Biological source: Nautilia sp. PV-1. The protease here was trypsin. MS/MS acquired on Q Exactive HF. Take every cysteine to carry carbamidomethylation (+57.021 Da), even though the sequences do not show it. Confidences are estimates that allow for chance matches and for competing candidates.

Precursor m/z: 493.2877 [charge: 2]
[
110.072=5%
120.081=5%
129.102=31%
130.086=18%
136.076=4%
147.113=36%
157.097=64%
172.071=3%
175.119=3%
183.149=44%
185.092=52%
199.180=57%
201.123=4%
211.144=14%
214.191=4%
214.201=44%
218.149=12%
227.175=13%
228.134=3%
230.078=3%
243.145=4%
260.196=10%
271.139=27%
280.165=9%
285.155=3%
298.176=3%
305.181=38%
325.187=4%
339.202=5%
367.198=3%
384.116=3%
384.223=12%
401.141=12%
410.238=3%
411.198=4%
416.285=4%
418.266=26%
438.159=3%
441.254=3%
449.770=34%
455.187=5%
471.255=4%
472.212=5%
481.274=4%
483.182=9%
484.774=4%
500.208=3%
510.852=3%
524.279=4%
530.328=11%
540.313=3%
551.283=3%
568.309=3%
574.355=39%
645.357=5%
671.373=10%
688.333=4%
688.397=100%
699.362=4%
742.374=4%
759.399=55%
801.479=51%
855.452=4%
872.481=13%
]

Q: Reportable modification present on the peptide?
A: No reportable modification.

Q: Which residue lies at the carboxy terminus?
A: K (lysine).

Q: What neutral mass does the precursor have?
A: 984.561 Da, from (m/z − 1.00728) × 2.

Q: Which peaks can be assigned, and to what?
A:
m/z 129.102: y(1)-H2O
m/z 130.086: y(1)-NH3
m/z 147.113: y(1)
m/z 157.097: a(2)
m/z 172.071: int(NG)
m/z 183.149: int(PI-CO)
m/z 185.092: b(2)
m/z 201.123: y(2)-NH3
m/z 211.144: int(PI)
m/z 218.149: y(2)
m/z 228.134: int(IN)
m/z 271.139: int(NGV)
m/z 280.165: b(3)-H2O
m/z 285.155: int(ING)
m/z 298.176: b(3)
m/z 305.181: y(3)
m/z 325.187: int(PIN)
m/z 384.223: int(INGV)
m/z 418.266: y(4)
m/z 441.254: y(9)-NH3^2
m/z 449.770: y(9)^2
m/z 481.274: int(PINGV)
m/z 484.774: p-NH3^2
m/z 540.313: a(6)
m/z 551.283: b(6)-NH3
m/z 568.309: b(6)
m/z 574.355: y(6)
m/z 671.373: y(7)-NH3
m/z 688.397: y(7)
m/z 801.479: y(8)

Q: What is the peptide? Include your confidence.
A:
#1 SPINGVISAK 99%

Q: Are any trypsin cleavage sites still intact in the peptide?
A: No, none.

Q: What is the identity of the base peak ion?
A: What appears at m/z 688.397 is y(7), namely the last 7 residues (NGVISAK), charge 1+.

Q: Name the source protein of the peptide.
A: Efflux transporter, RND family, MFP subunit (NAMH_0381, B9L846, Nautilia profundicola), residues 195 to 204.